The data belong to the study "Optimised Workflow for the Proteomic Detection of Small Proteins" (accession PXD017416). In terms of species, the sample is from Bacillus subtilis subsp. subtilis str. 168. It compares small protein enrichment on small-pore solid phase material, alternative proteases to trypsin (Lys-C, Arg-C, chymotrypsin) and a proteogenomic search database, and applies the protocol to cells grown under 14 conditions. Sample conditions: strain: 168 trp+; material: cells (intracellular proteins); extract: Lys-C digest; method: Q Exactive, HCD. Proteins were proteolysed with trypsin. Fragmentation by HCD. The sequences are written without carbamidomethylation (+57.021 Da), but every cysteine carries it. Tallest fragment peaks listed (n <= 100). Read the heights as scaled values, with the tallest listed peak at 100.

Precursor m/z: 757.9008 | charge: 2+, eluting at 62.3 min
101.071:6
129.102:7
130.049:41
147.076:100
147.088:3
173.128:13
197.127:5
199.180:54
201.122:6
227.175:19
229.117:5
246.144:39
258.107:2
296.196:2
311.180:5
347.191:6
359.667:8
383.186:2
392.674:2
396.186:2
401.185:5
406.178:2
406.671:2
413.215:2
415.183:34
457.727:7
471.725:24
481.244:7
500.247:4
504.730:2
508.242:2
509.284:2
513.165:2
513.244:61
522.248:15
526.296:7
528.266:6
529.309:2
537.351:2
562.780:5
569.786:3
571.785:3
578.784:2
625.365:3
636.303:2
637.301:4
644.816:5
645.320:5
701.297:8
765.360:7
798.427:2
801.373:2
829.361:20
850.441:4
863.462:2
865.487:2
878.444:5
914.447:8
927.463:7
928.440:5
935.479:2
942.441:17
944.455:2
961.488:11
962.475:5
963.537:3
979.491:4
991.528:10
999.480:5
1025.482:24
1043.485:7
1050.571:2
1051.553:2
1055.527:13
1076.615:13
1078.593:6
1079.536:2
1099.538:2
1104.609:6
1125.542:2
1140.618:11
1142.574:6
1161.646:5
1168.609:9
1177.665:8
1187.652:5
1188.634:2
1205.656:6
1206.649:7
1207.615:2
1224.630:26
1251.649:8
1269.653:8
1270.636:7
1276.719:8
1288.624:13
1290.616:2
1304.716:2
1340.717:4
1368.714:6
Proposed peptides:
1. LLPGRM(+15.99)GGEQITVQ	firm, 99%
Formula: C64H111N19O21S
Error: -3.4 ppm
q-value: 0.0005
Source protein: Large ribosomal subunit protein uL3 (rplC, P42920)
Protein positions: 159-172
Protein's organism: Bacillus subtilis
Observed mass: 1513.787 Da
Specificity: one end was not made by the enzyme
Stretches of unproven order: P3-R5, M6-G8
Labelled peaks: 101.071: Q immonium, 130.049: y1-NH3, 147.076: y1, 199.180: a2, 227.175: b2, 229.117: y2-NH3, 246.144: y2, 311.180: int. PGR, 347.191: y3, 528.266: b10^2, 537.351: b5, 636.303: y12-NH3^2, 644.816: y12^2, 645.320: y12^2 iso1, 798.427: b8, 927.463: b9, 991.528: b10-CH4SO, 1055.527: b10, 1104.609: b11-CH4SO, 1140.618: a11, 1168.609: b11, 1205.656: b12-CH4SO, 1206.649: b12-CH4SO iso1, 1224.630: y12-CH4SO, 1251.649: b12-H2O, 1269.653: b12, 1288.624: y12, 1368.714: b13